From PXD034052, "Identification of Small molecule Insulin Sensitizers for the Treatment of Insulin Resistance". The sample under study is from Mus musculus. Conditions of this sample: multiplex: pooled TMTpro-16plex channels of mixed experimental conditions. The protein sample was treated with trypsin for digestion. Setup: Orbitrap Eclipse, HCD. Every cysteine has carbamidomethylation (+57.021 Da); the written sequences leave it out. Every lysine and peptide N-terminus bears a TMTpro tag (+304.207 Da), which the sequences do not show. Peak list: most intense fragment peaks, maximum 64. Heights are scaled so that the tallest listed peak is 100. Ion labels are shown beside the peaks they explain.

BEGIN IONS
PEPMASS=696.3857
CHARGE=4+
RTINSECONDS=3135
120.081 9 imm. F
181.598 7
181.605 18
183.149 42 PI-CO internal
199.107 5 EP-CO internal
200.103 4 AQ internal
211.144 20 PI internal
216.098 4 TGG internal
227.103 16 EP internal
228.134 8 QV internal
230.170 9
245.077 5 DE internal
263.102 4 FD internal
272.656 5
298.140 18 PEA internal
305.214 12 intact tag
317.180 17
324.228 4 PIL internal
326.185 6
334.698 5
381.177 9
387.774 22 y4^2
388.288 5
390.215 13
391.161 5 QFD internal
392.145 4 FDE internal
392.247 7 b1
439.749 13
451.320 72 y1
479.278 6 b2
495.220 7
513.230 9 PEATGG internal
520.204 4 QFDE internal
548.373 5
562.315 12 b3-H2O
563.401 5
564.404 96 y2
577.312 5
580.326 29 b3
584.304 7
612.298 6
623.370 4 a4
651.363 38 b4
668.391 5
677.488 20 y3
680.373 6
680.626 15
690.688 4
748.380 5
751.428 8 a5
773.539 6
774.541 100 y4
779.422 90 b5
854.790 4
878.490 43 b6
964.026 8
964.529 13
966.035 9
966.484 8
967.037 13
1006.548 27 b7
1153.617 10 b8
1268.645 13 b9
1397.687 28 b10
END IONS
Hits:
  SSTAQVQFDEPEATGGVPILK, probability 0.99
Molecular formula: C111[13C]14H202N26[15N]4O40
Monoisotopic mass: 2781.5046 Da
Bonds covered: 14 of 20
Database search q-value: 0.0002